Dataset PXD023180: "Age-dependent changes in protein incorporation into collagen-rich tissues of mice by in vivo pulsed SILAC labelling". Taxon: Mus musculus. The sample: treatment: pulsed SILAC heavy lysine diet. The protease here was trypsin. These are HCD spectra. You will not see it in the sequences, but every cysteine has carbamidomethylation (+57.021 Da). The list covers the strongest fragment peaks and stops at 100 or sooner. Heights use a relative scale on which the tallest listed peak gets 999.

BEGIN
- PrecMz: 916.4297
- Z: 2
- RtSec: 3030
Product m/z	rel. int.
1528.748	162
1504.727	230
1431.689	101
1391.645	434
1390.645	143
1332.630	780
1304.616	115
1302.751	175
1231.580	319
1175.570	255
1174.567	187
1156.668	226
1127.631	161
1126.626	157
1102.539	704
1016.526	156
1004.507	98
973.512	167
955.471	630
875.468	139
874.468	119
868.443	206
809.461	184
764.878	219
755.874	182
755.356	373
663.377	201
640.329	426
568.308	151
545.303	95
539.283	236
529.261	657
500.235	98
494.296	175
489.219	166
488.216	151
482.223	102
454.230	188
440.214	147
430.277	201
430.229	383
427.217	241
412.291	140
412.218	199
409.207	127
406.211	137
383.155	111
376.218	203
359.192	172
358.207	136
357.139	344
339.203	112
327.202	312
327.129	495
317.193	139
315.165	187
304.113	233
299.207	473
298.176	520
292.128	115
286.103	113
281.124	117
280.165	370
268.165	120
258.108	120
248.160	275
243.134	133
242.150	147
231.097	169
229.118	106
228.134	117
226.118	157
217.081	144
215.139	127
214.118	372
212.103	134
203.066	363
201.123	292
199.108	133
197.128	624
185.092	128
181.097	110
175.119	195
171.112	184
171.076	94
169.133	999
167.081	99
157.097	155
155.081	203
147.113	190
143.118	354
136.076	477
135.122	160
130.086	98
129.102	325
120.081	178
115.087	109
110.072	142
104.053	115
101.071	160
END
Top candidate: SDTPVTEFSLDTYQTK - 0.99
Modifications: none; Chemical formula: C80H122N18O31; Error: -4.1 ppm; Explained intensity: 38%; Bonds covered: 14 of 15; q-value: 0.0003; Source protein: Collagen alpha-3(VI) chain (Col6a3, E9PWQ3); Location: 683-698; Protein's organism: Mus musculus; Precursor neutral mass: 1830.845 Da; Specificity: one end was not made by the enzyme; Order not shown by the fragments: S1-D2
Peak labels: y11 1332.63; y9 1102.54; y8 955.47; internal TPV 298.18; Imm-Y 136.08; y5 640.33; y6 755.36; internal TPV-H2O 280.17; b2 203.07; y1-H2O 129.10; y10 1231.58; y2 248.16; internal PVTE 427.22; y4 539.28; b3 304.11; y13^2 764.88; y7 868.44; y3 376.22; y1 147.11; y13-H2O^2 755.87; Imm-F 120.08; y3-NH3 359.19; y13 1528.75; Imm-Q 101.07; y3-H2O 358.21; b3-H2O 286.10; b4-H2O 383.16; b5-H2O 482.22; y12 1431.69; y1-NH3 130.09; b5 500.24